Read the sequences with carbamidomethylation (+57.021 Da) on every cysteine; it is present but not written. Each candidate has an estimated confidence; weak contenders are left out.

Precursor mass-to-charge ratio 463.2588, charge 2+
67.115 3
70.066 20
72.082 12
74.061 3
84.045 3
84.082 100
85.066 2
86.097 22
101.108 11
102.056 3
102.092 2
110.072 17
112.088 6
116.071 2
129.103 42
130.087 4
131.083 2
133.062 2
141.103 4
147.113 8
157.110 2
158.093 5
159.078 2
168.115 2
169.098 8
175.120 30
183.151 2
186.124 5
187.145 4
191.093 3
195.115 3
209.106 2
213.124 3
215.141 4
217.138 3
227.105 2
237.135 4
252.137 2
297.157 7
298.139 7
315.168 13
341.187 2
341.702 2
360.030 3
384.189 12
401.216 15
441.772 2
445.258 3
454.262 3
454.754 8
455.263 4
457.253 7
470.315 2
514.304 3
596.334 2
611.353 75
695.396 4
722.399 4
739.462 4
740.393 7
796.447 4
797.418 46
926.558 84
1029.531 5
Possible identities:
- KGEPLPER - very strong
Modified residues: none | Formula: C40H68N12O13 | Calculated monoisotopic mass: 924.5029 Da | Bonds covered: 6 of 7 | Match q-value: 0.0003 | Protein match: DUF5129 domain-containing protein (SRIMR7_04930, A0ABY3YVE8) | Residues: 309-316 | Observed mass: 924.503 Da
Peak assignments: immonium P 70.066 | immonium E-H2O 84.045 | immonium K-NH3 84.082 | immonium L/I 86.097 | a1 101.108 | immonium E 102.056 | immonium R-NH3 112.088 | y1-H2O 157.110 | y1-NH3 158.093 | b2-H2O 168.115 | b2-NH3 169.098 | y1 175.120 | b2 186.124 | internal-EP 227.105 | b3-H2O 297.157 | b3-NH3 298.139 | b3 315.168 | y3-NH3 384.189 | y3 401.216 | y4 514.304 | y5 611.353 | y6 740.393 | y7 797.418

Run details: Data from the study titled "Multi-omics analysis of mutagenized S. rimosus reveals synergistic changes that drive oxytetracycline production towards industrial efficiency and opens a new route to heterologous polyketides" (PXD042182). This sample is of Streptomyces rimosus subsp. rimosus origin. Sample details: material: cells. Digestion protease: trypsin. For these measurements the instrument was Q Exactive HF. These are deconvoluted peaks, so an ion of higher charge, the precursor included, can appear at its 1+ m/z.